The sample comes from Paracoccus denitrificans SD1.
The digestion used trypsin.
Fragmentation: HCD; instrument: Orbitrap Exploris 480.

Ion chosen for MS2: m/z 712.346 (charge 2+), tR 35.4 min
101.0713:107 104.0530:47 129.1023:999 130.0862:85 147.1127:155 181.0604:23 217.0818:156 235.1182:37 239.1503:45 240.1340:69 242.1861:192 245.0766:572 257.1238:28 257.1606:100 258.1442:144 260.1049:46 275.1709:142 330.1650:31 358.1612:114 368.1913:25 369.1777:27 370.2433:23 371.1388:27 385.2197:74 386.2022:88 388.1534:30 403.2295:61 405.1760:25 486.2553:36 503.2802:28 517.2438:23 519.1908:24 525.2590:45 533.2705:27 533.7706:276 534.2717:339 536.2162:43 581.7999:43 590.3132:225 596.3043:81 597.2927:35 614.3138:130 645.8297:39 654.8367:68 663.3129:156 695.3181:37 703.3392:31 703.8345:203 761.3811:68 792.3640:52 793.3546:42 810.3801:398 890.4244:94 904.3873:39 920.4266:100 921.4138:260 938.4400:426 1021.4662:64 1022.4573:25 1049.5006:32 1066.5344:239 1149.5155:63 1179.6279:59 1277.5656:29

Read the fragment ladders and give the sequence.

Neutral precursor mass: 1422.677 Da, from m/z 712.346 at charge 2+.

The y ladder begins at 19.018 (water plus a proton) and is read from the C-terminus:
y1 147.1127: +128.0949 = K
y2 275.1709: +128.0582 = Q
y3 403.2295: +128.0586 = Q
y4 534.2717: +131.0422 = M
y5 663.3129: +129.0412 = E
y6 810.3801: +147.0672 = F
y7 938.4400: +128.0599 = Q
y8 1066.5344: +128.0944 = K
y9 1179.6279: +113.0935 = L/I
From: last y ion; to: whole peptide (MH+); difference: 244.06 = a gap that fits D + E (order open)

b ladder, read from the N-terminal end, beginning with a proton (1.007):
b2 245.0766: +244.0693 = a gap that fits D + E, or M(+15.99) + P (order open)
b3 358.1612: +113.0846 = L/I
b4 486.2553: +128.0941 = K
b5 614.3138: +128.0585 = Q
b6 761.3811: +147.0673 = F
b7 890.4244: +129.0433 = E
b8 1021.4662: +131.0418 = M
b9 1149.5155: +128.0493 = Q
From the end of the b ladder to the whole peptide (MH+, less water): 256.16 = a gap that fits K + Q (order open)

The steps fix [gap 244.0693]LKQFEMQQK, where a mass stands for residues that they leave open. Leu and Ile weigh the same, so both are written L.

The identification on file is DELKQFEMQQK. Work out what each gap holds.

244.0693 = DE (calculated 244.070)
Its calculated mass is 1422.681 Da, and the precursor gives 1422.677.

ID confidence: 99%
Fragment assignments: 147.1127 = y1 | 275.1709 = y2 | 403.2295 = y3 | 534.2717 = y4 | 663.3129 = y5 | 810.3801 = y6 | 938.4400 = y7 | 1066.5344 = y8 | 533.7706 = y8 2+ | 1179.6279 = y9 | 590.3132 = y9 2+ | 654.8367 = y10 2+ | 245.0766 = b2 | 358.1612 = b3 | 486.2553 = b4 | 614.3138 = b5 | 761.3811 = b6 | 890.4244 = b7 | 1021.4662 = b8 | 1149.5155 = b9 | 129.1023 = y1-H2O | 130.0862 = y1-NH3 | 257.1606 = y2-H2O | 258.1442 = y2-NH3 | 385.2197 = y3-H2O | 386.2022 = y3-NH3 | 517.2438 = y4-NH3 | 792.3640 = y6-H2O | 793.3546 = y6-NH3 | 920.4266 = y7-H2O | 921.4138 = y7-NH3 | 1049.5006 = y8-NH3 | 525.2590 = y8-NH3 2+ | 581.7999 = y9-NH3 2+ | 645.8297 = y10-H2O 2+ | 596.3043 = b5-H2O | 597.2927 = b5-NH3 | 217.0818 = a2 | 330.1650 = a3 | 703.3392 = p-H2O 2+ | 703.8345 = p-NH3 2+ | 242.1861 = int. LK | 257.1238 = int. QQ | 260.1049 = int. MQ | 370.2433 = int. LKQ | 405.1760 = int. QFE | 533.2705 = int. KQFE | 536.2162 = int. QFEM | 101.0713 = imm. Q | 104.0530 = imm. M